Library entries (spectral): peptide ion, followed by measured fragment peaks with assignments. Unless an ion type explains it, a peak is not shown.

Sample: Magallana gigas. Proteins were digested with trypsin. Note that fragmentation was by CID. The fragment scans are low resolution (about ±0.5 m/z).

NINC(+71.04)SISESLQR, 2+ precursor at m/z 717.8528
228.17   10 "b2", 416.33   15 "y3", 498.24   8 "b4-H2O", 503.31   65 "y4", 504.29   8 "y4+i"
516.26   20 "b4", 517.19   5 "b4+i", 604.44   100 "y10^2", 632.31   37 "y5", 633.46   6 "y5+i"
661.01   10 "y11^2", 698.42   33 "b6-H2O", 708.67   61 "precursor-H2O^2", 803.43   9 "b7", 832.46   23 "y7"
833.58   10 "y7+i", 901.48   7 "y8-H2O", 914.40   6 "b8-H2O", 919.49   53 "y8", 920.43   17 "y8+i"
932.50   11 "b8", 933.37   6 "b8+i", 1019.50   5 "b9", 1093.49   32 "y9", 1094.59   13 "y9+i"
1132.57   6 "b10", 1190.57   7 "y10-NH3", 1207.58   57 "y10", 1208.59   32 "y10+i", 1260.57   8 "b11"
How sure: 0.90